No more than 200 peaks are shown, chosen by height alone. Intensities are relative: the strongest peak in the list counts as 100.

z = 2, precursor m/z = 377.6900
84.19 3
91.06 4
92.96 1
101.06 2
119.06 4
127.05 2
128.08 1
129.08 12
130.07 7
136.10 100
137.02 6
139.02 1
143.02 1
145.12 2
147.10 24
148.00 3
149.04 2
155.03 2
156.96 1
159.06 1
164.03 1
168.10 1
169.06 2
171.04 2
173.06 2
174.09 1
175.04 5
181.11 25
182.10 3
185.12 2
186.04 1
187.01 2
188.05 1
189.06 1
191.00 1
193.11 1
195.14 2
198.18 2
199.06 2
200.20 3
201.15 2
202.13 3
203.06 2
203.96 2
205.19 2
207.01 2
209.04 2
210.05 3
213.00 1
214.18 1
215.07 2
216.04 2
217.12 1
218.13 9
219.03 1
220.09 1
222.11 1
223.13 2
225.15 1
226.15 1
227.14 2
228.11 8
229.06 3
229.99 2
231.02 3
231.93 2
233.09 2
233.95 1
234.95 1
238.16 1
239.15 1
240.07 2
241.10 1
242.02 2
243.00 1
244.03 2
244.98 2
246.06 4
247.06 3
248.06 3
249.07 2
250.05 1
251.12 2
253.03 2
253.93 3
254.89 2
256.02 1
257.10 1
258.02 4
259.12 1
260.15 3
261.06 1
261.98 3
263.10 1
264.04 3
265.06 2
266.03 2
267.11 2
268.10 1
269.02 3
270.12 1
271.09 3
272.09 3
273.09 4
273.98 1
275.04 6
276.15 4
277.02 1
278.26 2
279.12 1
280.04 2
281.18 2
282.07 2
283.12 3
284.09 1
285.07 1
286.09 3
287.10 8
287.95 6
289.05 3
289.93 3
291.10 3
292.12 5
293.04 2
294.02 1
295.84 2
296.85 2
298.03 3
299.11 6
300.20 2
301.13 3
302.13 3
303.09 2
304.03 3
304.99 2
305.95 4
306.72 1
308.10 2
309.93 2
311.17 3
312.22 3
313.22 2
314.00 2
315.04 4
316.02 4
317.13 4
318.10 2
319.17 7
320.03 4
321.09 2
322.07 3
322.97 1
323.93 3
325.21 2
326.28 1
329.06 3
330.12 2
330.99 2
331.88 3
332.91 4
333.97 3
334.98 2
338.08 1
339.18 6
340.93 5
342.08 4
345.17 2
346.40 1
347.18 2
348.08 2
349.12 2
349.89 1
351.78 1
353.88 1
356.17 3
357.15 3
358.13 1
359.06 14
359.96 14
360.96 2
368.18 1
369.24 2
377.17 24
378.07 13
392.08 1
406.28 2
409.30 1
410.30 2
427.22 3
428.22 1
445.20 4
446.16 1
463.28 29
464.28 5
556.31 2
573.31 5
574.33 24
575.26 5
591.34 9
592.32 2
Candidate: YQGSTAK
Estimated confidence: very strong
Modified residues: none
Chemical formula: C32H51N9O12
Protein match: peptidylprolyl isomerase (Ccel_3089, B8I055)
Neutral mass: 753.365 Da
Residues the ladder does not order: G3-S4
Peak labels: 129.08 y1-H2O+, 147.10 y1+, 218.13 y2+, 292.12 b2+, 319.17 y3+, 445.20 y5-H2O+, 446.16 y5-H2O+ M+1, 463.28 y5+, 464.28 y5+ M+1, 573.31 y6-H2O+, 574.33 y6-NH3+, 575.26 y6-NH3+ M+1, 591.34 y6+, 592.32 y6+ M+1

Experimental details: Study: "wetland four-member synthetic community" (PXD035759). The sample: organism: Ruminiclostridium cellulolyticum + Desulfovibrio vulgaris + Methanospirillum hungatei + Methanosaeta concilii; strain: H10 + Hildenborough + JF-1 + GP6; material: cells (quad-culture cell pellet); medium: modified VM medium with 10 g/L cellulose. The enzyme used for digestion was trypsin. Data were collected with HCD fragmentation on LTQ Orbitrap Elite. Low-resolution MS/MS; allow 0.5 m/z on fragment masses.